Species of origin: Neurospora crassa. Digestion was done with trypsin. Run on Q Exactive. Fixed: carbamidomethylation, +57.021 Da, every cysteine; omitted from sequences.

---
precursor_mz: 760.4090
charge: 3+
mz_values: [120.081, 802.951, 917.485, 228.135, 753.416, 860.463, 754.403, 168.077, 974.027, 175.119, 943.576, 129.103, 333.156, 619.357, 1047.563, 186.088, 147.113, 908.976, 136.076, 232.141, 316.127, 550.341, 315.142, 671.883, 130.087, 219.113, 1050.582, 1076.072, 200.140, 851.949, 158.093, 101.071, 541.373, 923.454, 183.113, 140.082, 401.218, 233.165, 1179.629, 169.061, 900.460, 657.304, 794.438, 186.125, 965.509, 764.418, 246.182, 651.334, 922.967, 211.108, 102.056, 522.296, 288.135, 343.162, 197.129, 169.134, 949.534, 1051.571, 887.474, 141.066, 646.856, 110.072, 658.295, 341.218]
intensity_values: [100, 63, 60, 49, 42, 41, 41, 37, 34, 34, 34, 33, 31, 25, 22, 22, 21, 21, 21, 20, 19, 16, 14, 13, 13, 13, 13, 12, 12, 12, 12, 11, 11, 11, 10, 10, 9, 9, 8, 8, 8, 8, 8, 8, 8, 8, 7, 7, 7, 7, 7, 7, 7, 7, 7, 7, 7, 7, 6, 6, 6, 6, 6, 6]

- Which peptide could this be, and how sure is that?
  QGFLNDVYNERPVKPVFTR, fairly confident

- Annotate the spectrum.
  175.119 [y1]; 619.357 [y5]; 943.576 [y8]; 550.341 [y9++]; 671.883 [y11++]; 753.416 [y12++]; 802.951 [y13++]; 860.463 [y14++]; 917.485 [y15++]; 974.027 [y16++]; 1047.563 [y17++]; 1076.072 [y18++]; 186.088 [b2]; 333.156 [b3]; 794.438 [y13-NH3++]; 851.949 [y14-NH3++]; 908.976 [y15-NH3++]; 965.509 [y16-NH3++]; 168.077 [b2-H2O]; 169.061 [b2-NH3]; 315.142 [b3-H2O]; 316.127 [b3-NH3]; 657.304 [b6-H2O]; 101.071 [a1]; 158.093 [a2]; 754.403 [parent-H2O+++]; 169.134 [int PV-CO]; 197.129 [int PV]; 200.140 [int LN-CO]; 228.135 [int LN]; 343.162 [int LND]; 102.056 [imm(E)]; 120.081 [imm(F)]; 136.076 [imm(Y)]

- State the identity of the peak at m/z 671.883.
  Ion y11++ is the peak at m/z 671.883: the last 11 residues (NERPVKPVFTR), charge 2+.

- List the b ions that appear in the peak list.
  b2 and b3.

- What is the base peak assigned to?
  m/z 120.081: imm(F), the immonium ion of phenylalanine.

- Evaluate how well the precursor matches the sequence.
  Taking 760.4026 as the calculated m/z, the error equals +8.5 ppm.